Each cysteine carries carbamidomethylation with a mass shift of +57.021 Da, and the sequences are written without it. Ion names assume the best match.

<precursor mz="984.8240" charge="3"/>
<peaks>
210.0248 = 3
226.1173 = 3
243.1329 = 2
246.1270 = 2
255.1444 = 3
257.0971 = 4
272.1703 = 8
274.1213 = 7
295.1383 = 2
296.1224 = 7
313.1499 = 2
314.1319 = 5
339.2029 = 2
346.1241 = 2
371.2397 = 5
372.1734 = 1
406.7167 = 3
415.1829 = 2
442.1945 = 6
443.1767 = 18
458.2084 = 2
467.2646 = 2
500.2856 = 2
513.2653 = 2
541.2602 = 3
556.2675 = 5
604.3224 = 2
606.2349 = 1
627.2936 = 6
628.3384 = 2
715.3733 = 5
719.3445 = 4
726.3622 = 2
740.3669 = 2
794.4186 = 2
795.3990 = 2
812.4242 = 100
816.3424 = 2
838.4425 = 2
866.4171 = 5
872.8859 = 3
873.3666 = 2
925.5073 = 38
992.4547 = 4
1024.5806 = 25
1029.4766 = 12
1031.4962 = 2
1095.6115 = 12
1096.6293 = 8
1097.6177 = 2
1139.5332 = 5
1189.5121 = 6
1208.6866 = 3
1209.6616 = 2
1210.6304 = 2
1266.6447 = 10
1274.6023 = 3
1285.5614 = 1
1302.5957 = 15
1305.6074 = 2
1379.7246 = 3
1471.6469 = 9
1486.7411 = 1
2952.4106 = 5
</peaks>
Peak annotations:
272.1703 y2
371.2397 y3
500.2856 y4
628.3384 y5
715.3733 y6
812.4242 y7
406.7167 y7++
925.5073 y8
1024.5806 y9
1095.6115 y10
1208.6866 y11
274.1213 b2
740.3669 b6
992.4547 b8
1139.5332 b9
1302.5957 b10
872.8859 b14++
255.1444 y2-NH3
794.4186 y7-H2O
795.3990 y7-NH3
1285.5614 b10-NH3
246.1270 a2
1274.6023 a10
226.1173 int PQ
243.1329 int EL
295.1383 int PSQ-H2O
296.1224 int PSE-H2O
313.1499 int PSQ
314.1319 int PSE
339.2029 int PQL
346.1241 int SEE
372.1734 int EEL
442.1945 int PSQE
443.1767 int PSEE
541.2602 int PSQEV
604.3224 int PQLQH
627.2936 int PSEELA
719.3445 int PQLQHD
Peptide: LCPQLQHDFYPSEELAVLPSQEVPR (firm)
Chemical formula: C132H202N34O41S
Error: +0.5 ppm
Cleavages seen: 15 of 24
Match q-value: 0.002
Source protein: IQ domain-containing protein N (Iqcn, A0A1D5RMD1)
Location: 37-61
Species: Mus musculus
Order not fixed by the main ion series: L1-C2, P3-Q6, H7-D8, P11-E14, P24-R25

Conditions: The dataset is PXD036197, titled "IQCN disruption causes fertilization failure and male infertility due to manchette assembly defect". The sample derives from Mus musculus. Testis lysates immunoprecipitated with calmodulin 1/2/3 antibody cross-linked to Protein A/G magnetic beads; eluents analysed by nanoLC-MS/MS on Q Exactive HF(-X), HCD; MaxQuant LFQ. Conditions of this sample: strain: C57BL/6J; material: testis; time: 8 weeks of age; extract: calmodulin immunoprecipitation eluate. Protease for the digest: trypsin. Instrument for these spectra: Q Exactive HF. These are deconvoluted peaks, so an ion of higher charge, the precursor included, can appear at its 1+ m/z.